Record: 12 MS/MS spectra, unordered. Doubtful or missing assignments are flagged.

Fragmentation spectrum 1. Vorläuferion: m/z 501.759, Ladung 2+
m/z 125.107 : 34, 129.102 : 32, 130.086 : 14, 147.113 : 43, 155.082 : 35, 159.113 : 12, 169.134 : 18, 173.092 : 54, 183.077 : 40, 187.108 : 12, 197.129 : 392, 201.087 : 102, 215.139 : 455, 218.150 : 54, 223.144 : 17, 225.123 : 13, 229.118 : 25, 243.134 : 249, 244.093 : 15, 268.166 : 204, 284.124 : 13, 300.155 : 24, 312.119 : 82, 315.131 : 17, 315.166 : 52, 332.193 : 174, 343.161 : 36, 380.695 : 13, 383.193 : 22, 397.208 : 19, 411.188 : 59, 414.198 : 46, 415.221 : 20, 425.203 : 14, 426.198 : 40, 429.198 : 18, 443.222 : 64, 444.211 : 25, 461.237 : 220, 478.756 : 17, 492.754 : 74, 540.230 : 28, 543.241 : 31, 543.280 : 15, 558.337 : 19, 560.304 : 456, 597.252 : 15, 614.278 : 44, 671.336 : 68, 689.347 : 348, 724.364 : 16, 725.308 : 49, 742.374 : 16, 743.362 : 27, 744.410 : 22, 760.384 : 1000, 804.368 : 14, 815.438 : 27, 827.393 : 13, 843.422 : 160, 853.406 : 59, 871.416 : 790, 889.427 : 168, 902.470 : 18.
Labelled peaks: 147.113 y1; 218.150 y2; 332.193 y3; 461.237 y4; 560.304 y5; 689.347 y6; 760.384 y7; 380.695 y7^2; 889.427 y8; 243.134 b2; 129.102 y1-H2O; 130.086 y1-NH3; 315.166 y3-NH3; 443.222 y4-H2O; 444.211 y4-NH3; 543.280 y5-NH3; 742.374 y7-H2O; 743.362 y7-NH3; 871.416 y8-H2O; 225.123 b2-H2O; 425.203 b4-H2O; 215.139 a2; 492.754 parent-H2O^2; 173.092 internal T[+27.9949]A-CO; 183.077 internal T[+27.9949]A-H2O; 201.087 internal T[+27.9949]A; 229.118 internal EV; 244.093 internal EN; 300.155 internal AEV; 315.131 internal ENA; 343.161 internal VEN; 414.198 internal VENA; 429.198 internal T[+27.9949]AEV
Possible peptides:
  LT[+27.9949]AEVENAK (highly likely)
Mods: formylation on T2

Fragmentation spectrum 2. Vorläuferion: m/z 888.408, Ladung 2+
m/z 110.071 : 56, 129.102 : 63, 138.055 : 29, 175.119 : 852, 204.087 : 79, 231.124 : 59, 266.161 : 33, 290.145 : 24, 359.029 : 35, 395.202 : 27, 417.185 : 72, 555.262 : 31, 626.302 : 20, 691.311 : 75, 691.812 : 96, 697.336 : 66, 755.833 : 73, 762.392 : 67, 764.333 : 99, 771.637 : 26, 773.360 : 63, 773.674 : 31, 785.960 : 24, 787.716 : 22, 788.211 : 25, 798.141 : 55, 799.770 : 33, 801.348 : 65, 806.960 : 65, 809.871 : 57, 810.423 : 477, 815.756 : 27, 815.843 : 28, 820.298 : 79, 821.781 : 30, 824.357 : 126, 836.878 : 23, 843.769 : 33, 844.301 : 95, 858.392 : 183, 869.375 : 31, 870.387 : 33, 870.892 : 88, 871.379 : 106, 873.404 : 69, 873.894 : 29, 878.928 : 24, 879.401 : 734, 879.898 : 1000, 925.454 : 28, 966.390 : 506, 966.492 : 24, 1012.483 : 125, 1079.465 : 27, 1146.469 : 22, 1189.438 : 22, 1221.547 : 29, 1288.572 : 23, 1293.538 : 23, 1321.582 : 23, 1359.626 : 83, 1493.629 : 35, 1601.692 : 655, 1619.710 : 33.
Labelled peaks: 175.119 y1; 290.145 y2; 555.262 y4; 626.302 y5; 697.336 y6; 810.423 y7; 925.454 y8; 1012.483 y9; 1359.626 y12; 755.833 y13^2; 824.357 y14^2; 266.161 b2; 417.185 b3; 764.333 b6; 966.390 b8; 1079.465 b9; 1221.547 b11; 1601.692 b14; 801.348 b14^2; 1493.629 y13-NH3; 815.843 y14-NH3^2; 879.401 parent-H2O^2; 879.898 parent-NH3^2; 110.071 immonium H
Possible peptides:
  KHEAFESDLAAHQDR with a sodium ion in place of a proton (+21.982 Da) (unlocalised) (highly likely)

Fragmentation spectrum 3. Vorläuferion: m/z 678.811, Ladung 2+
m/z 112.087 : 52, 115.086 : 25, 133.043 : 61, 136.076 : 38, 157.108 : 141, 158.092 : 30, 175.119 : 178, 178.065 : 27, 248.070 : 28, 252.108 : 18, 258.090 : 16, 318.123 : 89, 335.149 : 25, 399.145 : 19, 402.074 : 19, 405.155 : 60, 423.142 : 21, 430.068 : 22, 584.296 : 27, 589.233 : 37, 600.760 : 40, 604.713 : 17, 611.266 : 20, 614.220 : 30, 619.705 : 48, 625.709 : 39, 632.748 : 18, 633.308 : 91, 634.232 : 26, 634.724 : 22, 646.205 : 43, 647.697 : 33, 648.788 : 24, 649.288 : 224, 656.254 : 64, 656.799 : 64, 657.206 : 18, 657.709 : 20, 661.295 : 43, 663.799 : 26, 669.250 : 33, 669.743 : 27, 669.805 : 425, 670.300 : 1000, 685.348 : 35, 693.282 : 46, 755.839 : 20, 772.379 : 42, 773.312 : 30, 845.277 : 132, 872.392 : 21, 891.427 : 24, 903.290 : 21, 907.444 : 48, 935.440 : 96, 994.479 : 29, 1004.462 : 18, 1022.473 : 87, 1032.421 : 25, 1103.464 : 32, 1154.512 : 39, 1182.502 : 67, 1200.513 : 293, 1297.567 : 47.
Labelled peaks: 175.119 y1; 335.149 y2; 872.392 y7; 1032.421 y8; 1103.464 y9; 1200.513 y10; 600.760 y10^2; 584.296 b5; 685.348 b6; 772.379 b7; 935.440 b8; 1022.473 b9; 1182.502 b10; 157.108 y1-H2O; 158.092 y1-NH3; 318.123 y2-NH3; 405.155 y3-NH3; 1004.462 b9-H2O; 907.444 a8; 994.479 a9; 1154.512 a10; 669.805 parent-H2O^2; 670.300 parent-NH3^2; 248.070 internal SC[+57.0215]; 112.087 immonium R-NH3; 133.043 immonium C(cam); 136.076 immonium Y
Possible peptides:
  RPAC[+57.0215]VTSYSC[+57.0215]R (almost certain)
Mods: carbamidomethylation on C4 and carbamidomethylation on C10

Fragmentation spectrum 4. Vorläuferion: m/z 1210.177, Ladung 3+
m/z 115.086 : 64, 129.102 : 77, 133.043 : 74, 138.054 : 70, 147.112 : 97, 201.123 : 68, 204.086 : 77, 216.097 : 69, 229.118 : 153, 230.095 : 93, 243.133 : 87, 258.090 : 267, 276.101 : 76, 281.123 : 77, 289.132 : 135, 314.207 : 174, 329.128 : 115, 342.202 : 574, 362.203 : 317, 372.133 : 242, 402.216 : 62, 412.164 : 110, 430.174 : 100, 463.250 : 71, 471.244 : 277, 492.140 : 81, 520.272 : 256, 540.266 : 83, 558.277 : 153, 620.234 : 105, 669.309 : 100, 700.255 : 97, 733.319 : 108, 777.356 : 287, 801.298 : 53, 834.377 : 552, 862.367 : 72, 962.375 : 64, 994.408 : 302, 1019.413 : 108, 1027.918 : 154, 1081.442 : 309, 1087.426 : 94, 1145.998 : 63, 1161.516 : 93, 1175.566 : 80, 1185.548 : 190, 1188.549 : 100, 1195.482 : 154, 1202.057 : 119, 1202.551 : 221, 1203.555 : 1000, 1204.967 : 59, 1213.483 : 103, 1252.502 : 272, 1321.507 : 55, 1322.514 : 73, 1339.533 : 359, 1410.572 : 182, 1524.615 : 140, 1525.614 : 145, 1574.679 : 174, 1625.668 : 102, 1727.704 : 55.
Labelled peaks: 147.112 y1; 362.203 y3; 463.250 y4; 520.272 y5; 777.356 y7; 834.377 y8; 994.408 y9; 1081.442 y10; 1195.482 y11; 1252.502 y12; 1339.533 y13; 1410.572 y14; 1524.615 y15; 1625.668 y16; 1027.918 y20^2; 1213.483 y23^2; 229.118 b2; 342.202 b3; 471.244 b4; 558.277 b5; 962.375 b8; 1203.555 b10; 1574.679 b13; 129.102 y1-H2O; 1322.514 y13-NH3; 1019.413 y20-NH3^2; 1204.967 y23-NH3^2; 540.266 b5-H2O; 669.309 b6-H2O; 1185.548 b10-H2O; 201.123 a2; 314.207 a3; 1175.566 a10; 216.097 internal TN; 230.095 internal PC[+57.0215]-CO; 243.133 internal LE; 258.090 internal PC[+57.0215]; 289.132 internal C[+57.0215]K; 329.128 internal PC[+57.0215]A; 372.133 internal PC[+57.0215]N; 402.216 internal C[+57.0215]KL; 430.174 internal PC[+57.0215]AT; 492.140 internal SEDC[+57.0215]; 700.255 internal PC[+57.0215]NPC[+57.0215]A; 133.043 immonium C(cam); 1525.614 y15 isotope
Possible peptides:
  [+27.9949]-SLLESEDC[+57.0215]KLPC[+57.0215]NPC[+57.0215]ATTNASGNSC[+57.0215]GPC[+57.0215]GTSQK (about even)
  S[+27.9949]LLESEDC[+57.0215]KLPC[+57.0215]NPC[+57.0215]ATTNASGNSC[+57.0215]GPC[+57.0215]GTSQK (less likely)
Too few site-determining ions to place the modification firmly.

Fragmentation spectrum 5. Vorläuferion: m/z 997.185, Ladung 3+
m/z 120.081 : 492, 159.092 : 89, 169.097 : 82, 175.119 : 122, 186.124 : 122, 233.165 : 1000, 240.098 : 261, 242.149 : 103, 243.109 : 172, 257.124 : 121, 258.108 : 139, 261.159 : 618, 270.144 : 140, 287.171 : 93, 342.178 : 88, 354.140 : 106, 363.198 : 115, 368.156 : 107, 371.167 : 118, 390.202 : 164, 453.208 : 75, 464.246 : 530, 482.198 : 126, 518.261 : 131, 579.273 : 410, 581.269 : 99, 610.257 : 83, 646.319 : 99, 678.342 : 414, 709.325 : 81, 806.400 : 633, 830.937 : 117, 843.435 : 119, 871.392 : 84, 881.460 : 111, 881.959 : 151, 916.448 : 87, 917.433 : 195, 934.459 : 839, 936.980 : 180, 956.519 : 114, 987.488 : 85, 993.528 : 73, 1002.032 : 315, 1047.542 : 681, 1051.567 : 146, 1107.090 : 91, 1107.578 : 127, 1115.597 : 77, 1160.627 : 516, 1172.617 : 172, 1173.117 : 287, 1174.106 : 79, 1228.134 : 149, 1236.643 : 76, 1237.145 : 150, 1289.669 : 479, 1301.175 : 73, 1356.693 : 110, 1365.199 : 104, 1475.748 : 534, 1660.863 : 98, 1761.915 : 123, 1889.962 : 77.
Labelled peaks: 175.119 y1; 363.198 y3; 464.246 y4; 579.273 y5; 678.342 y6; 806.400 y7; 934.459 y8; 1047.542 y9; 1160.627 y10; 1289.669 y11; 1475.748 y12; 1660.863 y13; 830.937 y13^2; 1761.915 y14; 881.460 y14^2; 1889.962 y15; 1002.032 y16^2; 1051.567 y17^2; 1115.597 y18^2; 1172.617 y19^2; 1236.643 y20^2; 1365.199 y22^2; 261.159 b2; 390.202 b3; 518.261 b4; 646.319 b5; 987.488 b8; 916.448 y8-H2O; 917.433 y8-NH3; 936.980 y15-NH3^2; 1107.090 y18-NH3^2; 1228.134 y20-NH3^2; 1356.693 y22-NH3^2; 871.392 b7-NH3; 233.165 a2; 240.098 internal EQ-H2O; 242.149 internal LQ; 243.109 internal QN; 257.124 internal QQ; 258.108 internal EQ; 287.171 internal TK[+57.0215]; 342.178 internal NQV; 371.167 internal QQN; 120.081 immonium F; 159.092 immonium W; 881.959 y14^2 isotope; 1173.117 y19^2 isotope; 1237.145 y20^2 isotope
Possible peptides:
  FLEQQNQVLQTK[+57.0215]WELLQQVDTSTR (highly likely)
Mods: carbamidomethylation on K12

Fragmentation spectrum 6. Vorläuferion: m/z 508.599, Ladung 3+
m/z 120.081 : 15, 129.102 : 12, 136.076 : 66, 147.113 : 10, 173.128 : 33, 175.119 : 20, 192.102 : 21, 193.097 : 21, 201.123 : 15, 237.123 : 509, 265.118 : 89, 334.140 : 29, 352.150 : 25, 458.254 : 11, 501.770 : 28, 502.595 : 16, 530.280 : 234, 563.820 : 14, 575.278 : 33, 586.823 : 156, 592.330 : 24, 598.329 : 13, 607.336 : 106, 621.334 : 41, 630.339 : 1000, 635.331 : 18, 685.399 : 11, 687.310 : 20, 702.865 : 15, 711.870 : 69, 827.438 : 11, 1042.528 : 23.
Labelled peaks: 175.119 y1; 575.278 y5; 458.254 y8^2; 501.770 y9^2; 530.280 y10^2; 586.823 y11^2; 630.339 y12^2; 711.870 y13^2; 265.118 b2; 352.150 b3; 827.438 y7-NH3; 1042.528 y10-NH3; 621.334 y12-H2O^2; 702.865 y13-H2O^2; 334.140 b3-H2O; 237.123 a2; 502.595 parent-H2O^3; 173.128 internal SL-CO; 201.123 internal SL; 136.076 immonium Y
Possible peptides:
  TYSLGSALRPS[+27.9949]TSR (less likely)
  TYSLGSALRPSTS[+27.9949]R (less likely)
  TYSLGSALRPST[+27.9949]SR (less likely)
Too few site-determining ions to place the modification firmly.

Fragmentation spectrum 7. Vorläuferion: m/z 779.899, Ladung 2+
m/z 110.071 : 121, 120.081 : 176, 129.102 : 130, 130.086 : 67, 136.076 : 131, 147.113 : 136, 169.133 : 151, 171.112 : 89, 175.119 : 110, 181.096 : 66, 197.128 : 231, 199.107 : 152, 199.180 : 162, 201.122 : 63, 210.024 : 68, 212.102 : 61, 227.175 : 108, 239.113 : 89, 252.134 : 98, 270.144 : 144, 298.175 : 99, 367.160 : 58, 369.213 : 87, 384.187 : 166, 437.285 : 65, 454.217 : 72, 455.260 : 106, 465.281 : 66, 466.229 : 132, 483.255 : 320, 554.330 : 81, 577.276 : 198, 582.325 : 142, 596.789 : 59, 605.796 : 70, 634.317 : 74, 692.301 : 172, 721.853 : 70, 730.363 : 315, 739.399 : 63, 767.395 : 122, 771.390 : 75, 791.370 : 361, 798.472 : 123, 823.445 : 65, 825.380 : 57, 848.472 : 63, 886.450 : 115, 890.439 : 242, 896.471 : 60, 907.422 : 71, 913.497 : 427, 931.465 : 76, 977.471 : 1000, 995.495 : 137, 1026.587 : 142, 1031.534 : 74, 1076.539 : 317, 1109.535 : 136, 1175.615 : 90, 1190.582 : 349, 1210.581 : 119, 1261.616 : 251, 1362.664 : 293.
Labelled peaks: 175.119 y1; 577.276 y4; 692.301 y5; 791.370 y6; 890.439 y7; 977.471 y8; 1076.539 y9; 1190.582 y10; 1261.616 y11; 1362.664 y12; 730.363 y13^2; 197.128 b2; 298.175 b3; 369.213 b4; 483.255 b5; 582.325 b6; 721.853 y13-NH3^2; 466.229 b5-NH3; 169.133 a2; 455.260 a5; 554.330 a6; 771.390 parent-NH3^2; 171.112 internal PT-CO; 181.096 internal PT-H2O; 199.107 internal PT; 252.134 internal PTA-H2O; 270.144 internal PTA; 384.187 internal PTAN
Possible peptides:
  VPTANVSVVDLT[+27.9949]C[+57.0215]R (highly likely)
Mods: formylation on T12 and carbamidomethylation on C13

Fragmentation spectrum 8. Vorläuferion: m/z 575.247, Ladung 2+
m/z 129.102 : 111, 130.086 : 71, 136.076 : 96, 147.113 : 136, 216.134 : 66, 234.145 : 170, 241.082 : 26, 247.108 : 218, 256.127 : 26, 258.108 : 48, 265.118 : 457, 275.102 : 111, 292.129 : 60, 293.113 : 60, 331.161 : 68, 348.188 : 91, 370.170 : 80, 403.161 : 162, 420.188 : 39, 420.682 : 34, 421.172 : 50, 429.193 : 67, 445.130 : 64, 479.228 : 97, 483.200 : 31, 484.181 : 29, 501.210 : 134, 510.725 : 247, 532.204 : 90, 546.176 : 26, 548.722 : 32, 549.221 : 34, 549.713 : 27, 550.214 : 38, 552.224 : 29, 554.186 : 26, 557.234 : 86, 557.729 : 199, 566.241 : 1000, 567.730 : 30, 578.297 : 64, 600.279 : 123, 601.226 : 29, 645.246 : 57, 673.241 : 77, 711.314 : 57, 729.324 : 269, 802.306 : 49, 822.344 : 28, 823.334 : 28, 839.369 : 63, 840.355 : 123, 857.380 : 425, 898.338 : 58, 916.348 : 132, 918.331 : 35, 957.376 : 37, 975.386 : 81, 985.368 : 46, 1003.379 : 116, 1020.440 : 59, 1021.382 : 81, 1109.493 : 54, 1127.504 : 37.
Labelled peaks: 147.113 y1; 234.145 y2; 348.188 y3; 479.228 y4; 578.297 y5; 729.324 y6; 857.380 y7; 429.193 y7^2; 1020.440 y8; 510.725 y8^2; 293.113 b2; 421.172 b3; 802.306 b6; 916.348 b7; 1003.379 b8; 129.102 y1-H2O; 130.086 y1-NH3; 216.134 y2-H2O; 331.161 y3-NH3; 711.314 y6-H2O; 839.369 y7-H2O; 840.355 y7-NH3; 420.188 y7-H2O^2; 420.682 y7-NH3^2; 275.102 b2-H2O; 403.161 b3-H2O; 554.186 b4-H2O; 898.338 b7-H2O; 985.368 b8-H2O; 265.118 a2; 975.386 a8; 566.241 parent-H2O^2; 292.129 internal YQ; 136.076 immonium Y
Possible peptides:
  EYQEVMNSK plus a sodium ion in place of a proton (+21.982 Da), site not determined (highly likely)

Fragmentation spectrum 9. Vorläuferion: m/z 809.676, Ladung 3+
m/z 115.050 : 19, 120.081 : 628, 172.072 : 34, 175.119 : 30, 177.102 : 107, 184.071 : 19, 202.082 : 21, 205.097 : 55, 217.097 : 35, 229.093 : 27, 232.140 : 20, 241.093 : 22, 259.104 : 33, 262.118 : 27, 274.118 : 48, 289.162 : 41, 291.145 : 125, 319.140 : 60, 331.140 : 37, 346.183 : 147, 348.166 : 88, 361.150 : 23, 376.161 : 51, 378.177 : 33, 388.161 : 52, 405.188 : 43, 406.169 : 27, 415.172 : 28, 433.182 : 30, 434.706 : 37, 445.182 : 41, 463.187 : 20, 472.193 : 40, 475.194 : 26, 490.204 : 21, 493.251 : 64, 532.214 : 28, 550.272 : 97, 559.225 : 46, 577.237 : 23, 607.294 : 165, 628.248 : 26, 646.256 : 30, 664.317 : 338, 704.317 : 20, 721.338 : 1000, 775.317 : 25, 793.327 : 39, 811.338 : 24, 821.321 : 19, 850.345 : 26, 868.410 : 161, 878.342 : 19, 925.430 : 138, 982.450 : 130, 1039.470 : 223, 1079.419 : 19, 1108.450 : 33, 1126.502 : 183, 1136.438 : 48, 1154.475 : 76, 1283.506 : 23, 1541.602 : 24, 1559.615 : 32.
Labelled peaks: 175.119 y1; 232.140 y2; 289.162 y3; 346.183 y4; 493.251 y5; 550.272 y6; 607.294 y7; 664.317 y8; 721.338 y9; 868.410 y10; 434.706 y10^2; 925.430 y11; 982.450 y12; 1039.470 y13; 1126.502 y14; 115.050 b2; 172.072 b3; 319.140 b4; 376.161 b5; 433.182 b6; 490.204 b7; 577.237 b8; 811.338 b10; 1559.615 b20; 704.317 y9-NH3; 415.172 b6-H2O; 472.193 b7-H2O; 559.225 b8-H2O; 646.256 b9-H2O; 793.327 b10-H2O; 850.345 b11-H2O; 1079.419 b14-H2O; 1136.438 b15-H2O; 1283.506 b16-H2O; 1541.602 b20-H2O; 291.145 a4; 348.166 a5; 405.188 a6; 177.102 internal GF-CO; 184.071 internal GGS-H2O; 202.082 internal GGS; 205.097 internal GF; 229.093 internal GGGG; 259.104 internal GGGS; 262.118 internal GGF; 120.081 immonium F
Possible peptides:
  GGGFGGGSSFGGGS[+27.9949]GFSGGGFGGGGFGGGR (highly likely)
Mods: formylation on S14

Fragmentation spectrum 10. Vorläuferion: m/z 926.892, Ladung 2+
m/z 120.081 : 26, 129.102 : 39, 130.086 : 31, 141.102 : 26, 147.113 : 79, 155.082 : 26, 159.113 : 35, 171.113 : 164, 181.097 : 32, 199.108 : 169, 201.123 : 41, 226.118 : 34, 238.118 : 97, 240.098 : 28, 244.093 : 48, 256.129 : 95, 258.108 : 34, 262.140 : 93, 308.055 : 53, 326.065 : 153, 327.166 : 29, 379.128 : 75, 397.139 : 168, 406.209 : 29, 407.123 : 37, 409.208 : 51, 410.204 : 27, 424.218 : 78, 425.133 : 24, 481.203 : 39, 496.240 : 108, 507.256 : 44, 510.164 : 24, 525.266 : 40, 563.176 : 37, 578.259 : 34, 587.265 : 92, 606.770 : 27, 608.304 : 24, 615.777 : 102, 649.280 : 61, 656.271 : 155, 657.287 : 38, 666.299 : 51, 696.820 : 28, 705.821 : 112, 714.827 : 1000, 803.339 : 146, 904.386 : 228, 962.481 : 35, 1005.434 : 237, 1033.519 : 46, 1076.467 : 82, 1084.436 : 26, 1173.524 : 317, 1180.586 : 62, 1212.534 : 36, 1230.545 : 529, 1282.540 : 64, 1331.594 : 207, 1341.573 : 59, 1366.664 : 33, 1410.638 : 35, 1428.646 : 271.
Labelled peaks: 147.113 y1; 262.140 y2; 409.208 y3; 496.240 y4; 656.271 y5; 803.339 y6; 904.386 y7; 1005.434 y8; 1076.467 y9; 1173.524 y10; 587.265 y10^2; 1230.545 y11; 615.777 y11^2; 1331.594 y12; 666.299 y12^2; 1428.646 y13; 714.827 y13^2; 326.065 b3; 425.133 b4; 129.102 y1-H2O; 130.086 y1-NH3; 578.259 y10-H2O^2; 1212.534 y11-H2O; 606.770 y11-H2O^2; 1410.638 y13-H2O; 705.821 y13-H2O^2; 308.055 b3-H2O; 407.123 b4-H2O; 397.139 a4; 155.082 internal GP; 171.113 internal PT-CO; 181.097 internal PT-H2O; 199.108 internal PT; 226.118 internal GPA; 238.118 internal PTG-H2O; 256.129 internal PTG; 327.166 internal TGPA; 424.218 internal PTGPA; 510.164 internal C[+57.0215]SFD; 525.266 internal PTGPAT; 120.081 immonium F
Possible peptides:
  SC[+47.9847]SVPTGPATTFC[+57.0215]SFDK (highly likely)
Mods: trioxidation on C2 and carbamidomethylation on C13

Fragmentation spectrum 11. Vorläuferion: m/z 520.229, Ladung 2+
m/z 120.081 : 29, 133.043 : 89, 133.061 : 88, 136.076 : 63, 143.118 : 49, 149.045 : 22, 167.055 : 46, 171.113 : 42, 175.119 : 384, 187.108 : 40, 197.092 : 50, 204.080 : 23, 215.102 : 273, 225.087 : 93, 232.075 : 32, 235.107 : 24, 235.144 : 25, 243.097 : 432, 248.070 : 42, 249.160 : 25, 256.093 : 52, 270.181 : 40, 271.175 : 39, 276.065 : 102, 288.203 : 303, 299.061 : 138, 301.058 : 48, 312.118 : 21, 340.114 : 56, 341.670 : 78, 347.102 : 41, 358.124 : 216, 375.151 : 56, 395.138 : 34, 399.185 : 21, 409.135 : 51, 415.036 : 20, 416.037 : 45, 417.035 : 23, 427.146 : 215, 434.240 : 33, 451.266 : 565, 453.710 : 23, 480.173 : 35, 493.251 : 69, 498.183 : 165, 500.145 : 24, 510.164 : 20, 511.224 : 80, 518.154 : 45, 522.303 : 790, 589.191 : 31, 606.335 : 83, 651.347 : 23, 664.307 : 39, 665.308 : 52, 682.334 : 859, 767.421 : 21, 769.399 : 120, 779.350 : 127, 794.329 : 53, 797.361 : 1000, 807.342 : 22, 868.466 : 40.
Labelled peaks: 175.119 y1; 288.203 y2; 451.266 y3; 522.303 y4; 682.334 y5; 341.670 y5^2; 797.361 y6; 399.185 y6^2; 243.097 b2; 358.124 b3; 518.154 b4; 589.191 b5; 271.175 y2-NH3; 434.240 y3-NH3; 665.308 y5-NH3; 779.350 y6-H2O; 225.087 b2-H2O; 340.114 b3-H2O; 500.145 b4-H2O; 215.102 a2; 511.224 parent-H2O^2; 204.080 internal C[+57.0215]A-CO; 232.075 internal C[+57.0215]A; 235.107 internal AY; 248.070 internal DC[+57.0215]-CO; 276.065 internal DC[+57.0215]; 347.102 internal DC[+57.0215]A; 395.138 internal C[+57.0215]AY; 510.164 internal DC[+57.0215]AY; 133.043 immonium C(cam); 136.076 immonium Y
Possible peptides:
  [+27.9949]-DVDC[+57.0215]AYLR (more likely than not)

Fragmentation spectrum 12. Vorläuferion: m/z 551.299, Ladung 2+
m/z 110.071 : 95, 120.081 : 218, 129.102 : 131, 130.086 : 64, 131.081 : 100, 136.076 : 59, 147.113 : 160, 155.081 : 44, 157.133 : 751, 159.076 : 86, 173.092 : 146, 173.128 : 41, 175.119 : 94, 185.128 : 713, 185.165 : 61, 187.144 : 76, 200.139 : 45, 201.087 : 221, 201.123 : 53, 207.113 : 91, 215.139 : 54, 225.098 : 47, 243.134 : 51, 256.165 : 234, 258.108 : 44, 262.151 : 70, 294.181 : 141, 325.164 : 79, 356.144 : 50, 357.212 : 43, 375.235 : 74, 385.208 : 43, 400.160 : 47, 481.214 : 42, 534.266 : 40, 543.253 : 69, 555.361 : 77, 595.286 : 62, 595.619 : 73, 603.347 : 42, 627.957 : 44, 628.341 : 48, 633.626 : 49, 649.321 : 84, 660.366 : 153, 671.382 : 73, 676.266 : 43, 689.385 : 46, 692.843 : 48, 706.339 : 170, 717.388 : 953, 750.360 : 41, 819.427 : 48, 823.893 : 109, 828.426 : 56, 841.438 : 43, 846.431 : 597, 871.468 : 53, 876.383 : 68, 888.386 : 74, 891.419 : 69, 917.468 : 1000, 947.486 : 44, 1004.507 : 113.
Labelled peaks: 175.119 y1; 262.151 y2; 375.235 y3; 603.347 y5; 660.366 y6; 717.388 y7; 846.431 y8; 917.468 y9; 185.128 b2; 256.165 b3; 385.208 b4; 828.426 y8-H2O; 157.133 a2; 357.212 a4; 173.092 internal AE-CO; 173.128 internal LS-CO; 201.087 internal AE; 201.123 internal LS; 258.108 internal AEG
Possible peptides:
  ALAEGGS[+27.9949]ILSR (highly likely)
Mods: formylation on S7

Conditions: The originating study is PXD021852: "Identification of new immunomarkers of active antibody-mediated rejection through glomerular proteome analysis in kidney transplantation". The sample is from Homo sapiens. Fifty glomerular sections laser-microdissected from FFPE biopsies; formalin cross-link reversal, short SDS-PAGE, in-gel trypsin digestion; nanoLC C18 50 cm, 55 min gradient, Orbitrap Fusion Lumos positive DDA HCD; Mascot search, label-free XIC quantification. Digestion enzyme: trypsin. For these measurements the instrument was Orbitrap Fusion Lumos.